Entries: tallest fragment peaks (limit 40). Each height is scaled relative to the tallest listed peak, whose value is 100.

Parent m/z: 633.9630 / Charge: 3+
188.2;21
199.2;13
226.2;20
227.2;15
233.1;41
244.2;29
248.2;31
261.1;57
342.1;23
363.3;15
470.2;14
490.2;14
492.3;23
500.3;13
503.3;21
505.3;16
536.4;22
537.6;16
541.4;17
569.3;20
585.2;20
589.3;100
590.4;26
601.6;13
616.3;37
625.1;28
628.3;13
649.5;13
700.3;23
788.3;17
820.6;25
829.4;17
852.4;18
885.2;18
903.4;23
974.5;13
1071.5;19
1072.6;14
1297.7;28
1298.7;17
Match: MEVDKPEPADAQPEDTK (confidence 90%)
Elemental formula: C79H126N20O32S | Theoretical neutral mass: 1898.8568 Da | Precursor error: +5.5 ppm | Share of listed intensity explained: 66% | Source protein: Histone acetyltransferase p300 (Ep300, B2RWS6) | Residues: 981-997 | Protein's organism: Mus musculus | Neutral mass: 1898.867 Da
Labelled peaks: 589.3 is y5, 261.1 is b2, 233.1 is a2, 248.2 is y2, 1297.7 is y12, 590.4 is y5 isotope, 820.6 is y15^2+, 903.4 is y8, 342.1 is b3-H2O, 700.3 is b6 or y6-NH3, 492.3 is y4, 536.4 is y10^2+, 585.2 is b5-H2O, 1071.5 is y10, 885.2 is y16^2+, 788.3 is y7, 1298.7 is y12 isotope, 829.4 is b7, 363.3 is y3, 1072.6 is y10 isotope, 490.2 is b9-H2O^2+, 974.5 is y9, 628.3 is prec-H2O^3+, 649.5 is y12^2+

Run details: Biological source: Mus musculus. The sample: material: pancreatic cancer cells; genotype: wild type (parental); extract: cell surface biotinylation enrichment. The protease here was trypsin. Instrument: Orbitrap Fusion Lumos (fragmentation by HCD). Fragment masses are of low resolution, good to about 0.5 m/z.